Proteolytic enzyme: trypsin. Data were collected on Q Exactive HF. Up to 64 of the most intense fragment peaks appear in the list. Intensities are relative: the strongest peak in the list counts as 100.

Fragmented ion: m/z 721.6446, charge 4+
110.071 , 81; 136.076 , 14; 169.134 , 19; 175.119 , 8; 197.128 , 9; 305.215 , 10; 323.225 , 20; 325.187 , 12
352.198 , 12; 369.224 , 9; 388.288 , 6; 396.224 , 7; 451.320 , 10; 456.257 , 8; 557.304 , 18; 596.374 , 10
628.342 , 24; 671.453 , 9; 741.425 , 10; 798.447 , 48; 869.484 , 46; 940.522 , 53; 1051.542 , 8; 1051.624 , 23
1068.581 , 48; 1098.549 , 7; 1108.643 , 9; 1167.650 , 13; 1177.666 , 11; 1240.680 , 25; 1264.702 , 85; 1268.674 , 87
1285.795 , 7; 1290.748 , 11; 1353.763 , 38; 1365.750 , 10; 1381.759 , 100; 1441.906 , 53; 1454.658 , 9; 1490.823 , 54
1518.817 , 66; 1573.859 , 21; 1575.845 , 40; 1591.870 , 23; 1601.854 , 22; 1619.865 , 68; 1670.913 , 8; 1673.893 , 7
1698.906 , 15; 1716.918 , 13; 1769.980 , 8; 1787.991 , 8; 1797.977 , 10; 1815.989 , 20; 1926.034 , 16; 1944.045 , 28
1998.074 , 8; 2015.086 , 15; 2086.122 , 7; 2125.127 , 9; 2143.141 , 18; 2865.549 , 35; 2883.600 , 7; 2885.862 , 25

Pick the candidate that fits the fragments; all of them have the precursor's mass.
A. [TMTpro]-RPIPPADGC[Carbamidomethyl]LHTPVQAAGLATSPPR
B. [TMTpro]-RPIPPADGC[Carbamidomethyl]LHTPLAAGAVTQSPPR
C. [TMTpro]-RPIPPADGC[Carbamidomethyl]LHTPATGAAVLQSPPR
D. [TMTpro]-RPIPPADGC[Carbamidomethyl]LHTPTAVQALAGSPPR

Option A. In terms of matched b and y ions, the counts are 26 for A, 14 for B, 14 for C and 14 for D.

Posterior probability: 99%
Marked peaks: imm. H 110.07 | int(PV-CO) 169.13 | y1 175.12 | int(PV) 197.13 | tag ion 305.22 | int(PVQ) 325.19 | y3-NH3 352.20 | y3 369.22 | int(PVQA) 396.22 | y4 456.26 | y5 557.30 | y6 628.34 | b3 671.45 | y7 741.43 | y8 798.45 | y9 869.48 | y10 940.52 | b7 1051.62 | y11 1068.58 | y22-NH3++ 1098.55 | b8 1108.64 | y12 1167.65 | a9 1240.68 | y13 1264.70 | b9 1268.67 | a10 1353.76 | y14 1365.75 | b10 1381.76 | a11 1490.82 | b11 1518.82 | a12 1591.87 | b12-H2O 1601.85 | b12 1619.87 | b13-H2O 1698.91 | b13 1716.92 | a14 1787.99 | b14-H2O 1797.98 | b14 1815.99 | b15-H2O 1926.03 | b15 1944.05 | b16 2015.09 | b17 2086.12 | b18-H2O 2125.13 | b18 2143.14